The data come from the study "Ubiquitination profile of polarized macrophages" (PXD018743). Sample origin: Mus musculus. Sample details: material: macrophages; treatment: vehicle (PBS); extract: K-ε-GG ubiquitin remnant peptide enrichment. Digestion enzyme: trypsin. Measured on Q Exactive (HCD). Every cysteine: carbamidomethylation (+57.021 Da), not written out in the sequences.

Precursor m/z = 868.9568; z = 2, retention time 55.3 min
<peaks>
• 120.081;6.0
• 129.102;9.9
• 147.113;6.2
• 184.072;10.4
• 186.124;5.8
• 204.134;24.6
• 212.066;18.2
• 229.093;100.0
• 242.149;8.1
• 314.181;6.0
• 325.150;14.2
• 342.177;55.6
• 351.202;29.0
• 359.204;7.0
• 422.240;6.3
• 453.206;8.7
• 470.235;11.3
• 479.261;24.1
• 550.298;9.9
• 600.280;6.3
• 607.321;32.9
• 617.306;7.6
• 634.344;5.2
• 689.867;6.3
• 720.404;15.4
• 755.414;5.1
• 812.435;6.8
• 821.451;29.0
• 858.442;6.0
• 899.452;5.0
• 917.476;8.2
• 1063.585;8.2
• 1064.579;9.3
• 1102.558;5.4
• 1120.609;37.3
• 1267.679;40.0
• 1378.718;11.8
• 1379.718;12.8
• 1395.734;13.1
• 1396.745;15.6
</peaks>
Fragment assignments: 147.11: y1 +K, 204.13: y2 +G, 351.20: y3 +F, 422.24: y4 +A, 479.26: y5 +G, 550.30: y6 +A, 607.32: y7 +G, 720.40: y8 +L, 821.45: y9 +T, 1063.59: y10 +K(+114.04), 1120.61: y11 +G, 1267.68: y12 +F, 634.34: y12 2+, 1395.73: y13 +Q, 229.09: b2 +NN, 342.18: b3 +L, 470.24: b4 +Q, 617.31: b5 +F, 129.10: y1-H2O, 186.12: y2-H2O, 1378.72: y13-NH3, 212.07: b2-NH3, 325.15: b3-NH3, 453.21: b4-NH3, 600.28: b5-NH3, 314.18: a3, 242.15: int LQ, 120.08: F immonium, 1064.58: y10 13C, 1379.72: y13-NH3 13C, 1396.75: y13 13C
Putative IDs:
1. NNLQFGK(+114.04)TLGAGAFGK: high, 99%
Modifications: a diglycine remnant of ubiquitin on K7 | Molecular formula: C77H121N23O23 | Explained intensity: 91% | Bonds covered: 14 of 15 | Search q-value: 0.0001 | Species: Mus musculus | Measured neutral mass: 1735.899 Da | Residues whose order the peaks leave open: none